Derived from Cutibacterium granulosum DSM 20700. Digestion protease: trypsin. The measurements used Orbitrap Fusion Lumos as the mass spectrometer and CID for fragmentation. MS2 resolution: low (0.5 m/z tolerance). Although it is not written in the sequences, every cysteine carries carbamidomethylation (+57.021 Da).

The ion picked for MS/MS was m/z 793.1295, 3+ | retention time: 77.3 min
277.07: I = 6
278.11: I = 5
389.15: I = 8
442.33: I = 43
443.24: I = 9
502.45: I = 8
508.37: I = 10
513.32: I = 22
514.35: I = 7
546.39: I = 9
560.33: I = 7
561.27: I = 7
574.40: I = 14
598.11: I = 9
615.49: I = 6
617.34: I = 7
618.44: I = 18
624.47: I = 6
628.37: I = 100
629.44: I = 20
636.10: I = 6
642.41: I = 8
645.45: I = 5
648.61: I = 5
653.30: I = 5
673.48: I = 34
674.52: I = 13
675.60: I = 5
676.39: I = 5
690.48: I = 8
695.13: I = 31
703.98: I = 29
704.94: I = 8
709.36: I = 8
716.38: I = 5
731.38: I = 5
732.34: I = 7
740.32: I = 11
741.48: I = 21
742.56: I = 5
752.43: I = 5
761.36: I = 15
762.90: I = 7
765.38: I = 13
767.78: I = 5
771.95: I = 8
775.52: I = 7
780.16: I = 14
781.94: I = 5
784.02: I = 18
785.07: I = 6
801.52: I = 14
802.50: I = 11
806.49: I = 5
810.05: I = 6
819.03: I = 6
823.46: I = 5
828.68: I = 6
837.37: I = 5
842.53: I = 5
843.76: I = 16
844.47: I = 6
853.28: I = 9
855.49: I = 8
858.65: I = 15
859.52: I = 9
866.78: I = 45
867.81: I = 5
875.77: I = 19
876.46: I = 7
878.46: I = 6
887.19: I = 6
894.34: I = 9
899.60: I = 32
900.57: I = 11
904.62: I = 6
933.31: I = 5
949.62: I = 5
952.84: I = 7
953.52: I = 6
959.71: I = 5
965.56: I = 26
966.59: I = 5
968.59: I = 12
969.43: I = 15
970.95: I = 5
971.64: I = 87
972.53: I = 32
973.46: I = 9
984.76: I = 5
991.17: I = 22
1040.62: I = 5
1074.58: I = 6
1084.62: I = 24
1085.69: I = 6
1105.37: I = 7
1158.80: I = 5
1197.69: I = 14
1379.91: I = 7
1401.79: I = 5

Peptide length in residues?
The peptide has 23 residues.

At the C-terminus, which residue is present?
Arginine [R].

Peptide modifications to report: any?
No, nothing to report.

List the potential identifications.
{"IYLALVQGLPDPVVGTIDAPIGR": "90%"}

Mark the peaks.
628.37 (y6+), 971.64 (b9+), 866.78 (b17-H2O++), 442.33 (y4+), 673.48 (b6+), 899.60 (y9+), 972.53 (b9+ 13C), 695.13 (y14-H2O++), 703.98 (y14++), 513.32 (y5+), 741.48 (y7+), 629.44 (y6+ 13C), 875.77 (b17++), 858.65 (b8+), 574.40 (b5+), 801.52 (b7+), 780.16 (y16-H2O++), 674.52 (b6+ 13C), 968.59 (b19++), 740.32 (b14++), 900.57 (y9+ 13C), 546.39 (a5+), 443.24 (y4+ 13C), 853.28 (y17++), 598.11 (y12++), 859.52 (b8+ 13C), 690.48 (b13++), 1379.91 (b13+), 514.35 (y5+ 13C), 810.05 (b16-H2O++), 819.03 (b16++), 842.53 (y8+), 742.56 (y7+ 13C)